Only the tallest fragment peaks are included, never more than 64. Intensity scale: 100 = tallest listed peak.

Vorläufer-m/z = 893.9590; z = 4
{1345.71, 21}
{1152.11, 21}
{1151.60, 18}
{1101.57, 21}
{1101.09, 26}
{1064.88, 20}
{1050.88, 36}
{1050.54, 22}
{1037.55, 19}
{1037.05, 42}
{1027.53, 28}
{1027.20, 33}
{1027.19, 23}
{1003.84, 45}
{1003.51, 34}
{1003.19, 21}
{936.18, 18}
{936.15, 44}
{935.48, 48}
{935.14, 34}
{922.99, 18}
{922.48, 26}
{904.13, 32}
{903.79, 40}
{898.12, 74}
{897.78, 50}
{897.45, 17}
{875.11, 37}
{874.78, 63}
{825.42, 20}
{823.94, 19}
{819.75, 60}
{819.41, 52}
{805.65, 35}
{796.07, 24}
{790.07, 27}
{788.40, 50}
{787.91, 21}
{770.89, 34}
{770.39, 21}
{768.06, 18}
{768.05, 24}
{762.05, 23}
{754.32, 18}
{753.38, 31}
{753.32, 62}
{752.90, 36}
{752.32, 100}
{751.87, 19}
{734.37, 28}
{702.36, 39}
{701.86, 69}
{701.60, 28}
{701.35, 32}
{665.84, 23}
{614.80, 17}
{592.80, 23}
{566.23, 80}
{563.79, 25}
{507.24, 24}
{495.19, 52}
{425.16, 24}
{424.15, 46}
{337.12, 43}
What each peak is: 337.12 [y_3 +FGN]; 424.15 [y_4 +S]; 495.19 [y_5 +A]; 566.23 [y_6 +A]; 752.32 [y_7 +W]; 507.24 [b_9²⁺]; 563.79 [b_10²⁺ +L]; 592.80 [b_11²⁺ +G]; 665.84 [b_12²⁺ +F]; 701.86 [b_13²⁺ +A]; 751.87 [b_14²⁺ +T]; 787.91 [b_15²⁺ +A]; 922.48 [b_18²⁺ +AAK]; 1037.05 [b_21²⁺ +TGA]; 1101.09 [b_23²⁺ +GA]; 1152.11 [b_24²⁺ +T]; 768.06 [b_24³⁺]; 825.42 [b_26³⁺ +TA]; 874.78 [b_27³⁺ +F]; 903.79 [b_28³⁺ +S]; 1003.51 [b_30³⁺ +IW]; 1050.54 [b_32³⁺ +AA]; 734.37 [y_7-H2O or b_23³⁺]; 1027.19 [y_22-H2O²⁺ or b_31³⁺]
Sequence: HARLAM[Oxidation]VAFLGFATAAAKTGAGATTAFSIWAASFGN 99%
Modified residues: oxidation on M6
Calculated mass: 3571.8034 Da
Cleavages seen: 19 of 35
Protein match: Chloroplast light-harvesting protein CP29 Lhcb4 (A4QPH7)
Residues: 228-263
Order taken from the database: H1-F9, A16-K18, T19-A21, G22-A23, T25-A26, F34-N36

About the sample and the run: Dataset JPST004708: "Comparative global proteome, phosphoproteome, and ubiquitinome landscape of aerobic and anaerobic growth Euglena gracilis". Sample from Euglena gracilis. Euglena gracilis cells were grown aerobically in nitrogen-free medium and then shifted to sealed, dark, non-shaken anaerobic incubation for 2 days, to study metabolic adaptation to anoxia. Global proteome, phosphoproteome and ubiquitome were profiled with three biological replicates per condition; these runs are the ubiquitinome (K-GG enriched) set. Conditions of this sample: strain: NIES-48; material: cells; treatment: anaerobic (sealed, dark, no shaking, 2 days); medium: nitrogen-free modified Cramer-Myers medium pH 3.5; extract: K-epsilon-GG ubiquitin remnant peptide enrichment; method: timsTOF HT, 60 min gradient, DDA. The peptides result from digestion with trypsin. The fragment scans are low resolution (about ±0.5 m/z).